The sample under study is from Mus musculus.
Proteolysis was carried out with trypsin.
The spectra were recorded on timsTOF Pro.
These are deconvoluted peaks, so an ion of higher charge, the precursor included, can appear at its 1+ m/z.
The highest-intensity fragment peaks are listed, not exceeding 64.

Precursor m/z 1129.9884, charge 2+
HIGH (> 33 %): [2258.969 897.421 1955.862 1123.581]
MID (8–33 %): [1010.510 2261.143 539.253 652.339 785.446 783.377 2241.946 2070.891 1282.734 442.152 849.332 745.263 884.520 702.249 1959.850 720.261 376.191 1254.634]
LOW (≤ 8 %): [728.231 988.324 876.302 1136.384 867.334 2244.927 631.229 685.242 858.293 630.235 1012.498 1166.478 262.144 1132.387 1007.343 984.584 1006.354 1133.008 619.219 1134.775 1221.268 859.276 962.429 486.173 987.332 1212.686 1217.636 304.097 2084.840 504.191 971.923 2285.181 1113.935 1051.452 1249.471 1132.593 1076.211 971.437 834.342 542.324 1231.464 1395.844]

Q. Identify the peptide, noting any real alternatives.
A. TSDPDNDMEMIINMLYNSR, 99%

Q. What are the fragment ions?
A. y3 = 376.191; y4 = 539.253; b6 = 630.235; y5 = 652.339; b7-NH3 = 728.231; b7 = 745.263; y6 = 783.377; b8-H2O = 858.293; b8-NH3 = 859.276; b8 = 876.302; y7 = 897.421; b9-H2O = 987.332; b9-NH3 = 988.324; y8 = 1010.510; y9 = 1123.581; b10 = 1136.384; b11-H2O = 1231.464; b11 = 1249.471; y10 = 1254.634; y16 = 1955.862; y17 = 2070.891; b18 = 2084.840; parent = 2258.969

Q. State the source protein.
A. Sperm equatorial segment protein 1 (Spesp1, Q9D5A0), residues 322 to 340.

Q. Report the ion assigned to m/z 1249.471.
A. What appears at m/z 1249.471 is b11, namely the first 11 residues (TSDPDNDMEMI), charge 1+.

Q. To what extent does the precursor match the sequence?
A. Calculation gives m/z 1129.9900, hence an error of -1.4 ppm.

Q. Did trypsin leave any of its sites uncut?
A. It has none.